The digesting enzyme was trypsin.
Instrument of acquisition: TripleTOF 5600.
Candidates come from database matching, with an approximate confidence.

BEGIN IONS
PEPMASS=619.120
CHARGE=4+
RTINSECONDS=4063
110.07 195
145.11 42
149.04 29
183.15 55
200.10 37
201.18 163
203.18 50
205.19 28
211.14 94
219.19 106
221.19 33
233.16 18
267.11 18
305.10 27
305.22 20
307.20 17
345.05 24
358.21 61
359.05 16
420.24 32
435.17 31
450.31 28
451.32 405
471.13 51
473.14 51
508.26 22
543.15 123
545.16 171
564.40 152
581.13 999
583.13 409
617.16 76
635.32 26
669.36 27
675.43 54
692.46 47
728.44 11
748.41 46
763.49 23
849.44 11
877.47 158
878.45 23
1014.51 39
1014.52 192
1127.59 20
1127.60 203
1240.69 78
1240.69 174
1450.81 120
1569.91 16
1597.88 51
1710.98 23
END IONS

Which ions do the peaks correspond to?
110.07 = imm. H, 358.21 = int. PLF, 420.24 = b1, 451.32 = y1, 564.40 = y2, 669.36 = b9^2, 675.43 = y3-NH3, 692.46 = y3, 748.41 = b4, 763.49 = y4, 877.47 = b5, 1014.52 = b6, 1127.60 = b7, 1240.69 = b8, 1450.81 = b10, 1597.88 = b11, 1710.98 = b12

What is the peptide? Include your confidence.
{"(itraq8)-DNTIEHLLPLFLAQLK(itraq8)": "confident"}

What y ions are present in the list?
y1, y2, y3 and y4.